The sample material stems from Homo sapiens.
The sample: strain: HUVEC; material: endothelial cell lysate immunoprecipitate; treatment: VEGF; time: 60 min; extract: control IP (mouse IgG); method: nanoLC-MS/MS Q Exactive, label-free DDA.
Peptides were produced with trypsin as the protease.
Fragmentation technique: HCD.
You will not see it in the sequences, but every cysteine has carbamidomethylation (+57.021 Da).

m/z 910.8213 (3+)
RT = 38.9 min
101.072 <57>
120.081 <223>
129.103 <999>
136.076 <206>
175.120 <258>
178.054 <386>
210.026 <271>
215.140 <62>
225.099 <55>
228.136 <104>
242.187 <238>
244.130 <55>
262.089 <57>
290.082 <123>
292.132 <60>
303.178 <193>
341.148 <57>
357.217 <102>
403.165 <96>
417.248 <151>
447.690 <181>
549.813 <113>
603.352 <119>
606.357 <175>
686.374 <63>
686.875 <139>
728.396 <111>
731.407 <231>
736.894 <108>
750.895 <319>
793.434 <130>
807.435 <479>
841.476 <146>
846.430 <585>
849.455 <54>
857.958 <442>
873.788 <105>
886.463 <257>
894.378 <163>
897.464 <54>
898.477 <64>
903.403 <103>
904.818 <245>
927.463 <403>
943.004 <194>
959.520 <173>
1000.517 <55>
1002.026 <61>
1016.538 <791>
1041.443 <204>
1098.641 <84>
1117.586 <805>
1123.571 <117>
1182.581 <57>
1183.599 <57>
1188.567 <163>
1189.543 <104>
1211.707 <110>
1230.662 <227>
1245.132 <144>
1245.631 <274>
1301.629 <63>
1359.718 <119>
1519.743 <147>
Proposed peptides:
1. IKDKNELKEICELTGIDQSVLER [firm]
PTMs: only the fixed ones; Elemental formula: C116H200N32O41S; Calculated monoisotopic mass: 2729.4269 Da; Measured neutral mass: 2729.442 Da
Annotation:
101.072 immonium Q
175.120 y1
215.140 internal-LT
242.187 b2
244.130 internal-KD
262.089 internal-CE-CO
290.082 internal-CE
357.217 b3
403.165 internal-EIC
417.248 y3
549.813 b9++
603.352 y5
606.357 b10++
686.374 b11++
728.396 b6
731.407 y6
750.895 b12++
807.435 b13++
841.476 b7
846.430 y7
849.455 b14-NH3++
857.958 b14++
886.463 b15++
904.818 p-H2O+++
943.004 b16++
959.520 y8
1000.517 b17++
1002.026 y17++
1016.538 y9
1117.586 y10
1123.571 y19++
1211.707 b10
1230.662 y11
1245.132 y21++
1245.631 y21++ 13C
1359.718 y12
1519.743 y13